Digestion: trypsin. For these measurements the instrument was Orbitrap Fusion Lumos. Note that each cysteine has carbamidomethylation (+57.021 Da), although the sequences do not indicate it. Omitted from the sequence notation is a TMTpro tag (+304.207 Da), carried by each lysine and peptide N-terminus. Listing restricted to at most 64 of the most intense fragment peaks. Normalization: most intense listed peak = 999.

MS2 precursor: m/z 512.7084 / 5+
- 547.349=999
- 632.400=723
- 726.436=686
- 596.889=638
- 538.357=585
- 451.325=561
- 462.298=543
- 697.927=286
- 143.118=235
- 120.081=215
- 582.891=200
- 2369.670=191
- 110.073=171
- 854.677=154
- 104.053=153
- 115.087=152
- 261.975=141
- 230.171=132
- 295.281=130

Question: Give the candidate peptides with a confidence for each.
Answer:
* KADIGVAMGIVGSDVSK (near certain, 99%)

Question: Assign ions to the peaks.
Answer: {"imm. M": 104.053, "y1": 451.325, "b3^2": 462.298, "y2": 538.357, "b5^2": 547.349, "b6^2": 596.889, "b7^2": 632.400, "b8^2": 697.927, "b9^2": 726.436}

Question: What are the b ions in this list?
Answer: b3, b5, b6, b7, b8 and b9.

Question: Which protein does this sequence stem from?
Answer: Sodium/potassium-transporting ATPase subunit alpha-1 (Atp1a1, Q8VDN2), residues 727 to 743.

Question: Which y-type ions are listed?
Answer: y1 and y2.